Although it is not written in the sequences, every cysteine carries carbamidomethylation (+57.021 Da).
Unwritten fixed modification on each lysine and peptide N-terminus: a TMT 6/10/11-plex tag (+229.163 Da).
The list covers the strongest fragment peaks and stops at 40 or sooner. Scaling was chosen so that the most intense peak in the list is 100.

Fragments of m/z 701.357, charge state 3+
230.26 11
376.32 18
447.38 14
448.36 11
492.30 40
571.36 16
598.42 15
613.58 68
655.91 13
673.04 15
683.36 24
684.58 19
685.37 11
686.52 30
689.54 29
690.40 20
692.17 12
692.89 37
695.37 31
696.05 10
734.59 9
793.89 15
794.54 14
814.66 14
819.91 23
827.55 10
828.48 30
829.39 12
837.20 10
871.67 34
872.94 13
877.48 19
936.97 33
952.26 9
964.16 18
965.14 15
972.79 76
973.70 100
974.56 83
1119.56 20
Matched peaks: none made
Proposed peptides: not identified
Observed mass: 2101.049 Da

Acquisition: Taxon: Homo sapiens. The peptides result from digestion with trypsin. Fragmentation by CID; spectra measured on Orbitrap Fusion Lumos. Fragment masses are of low resolution, good to about 0.5 m/z.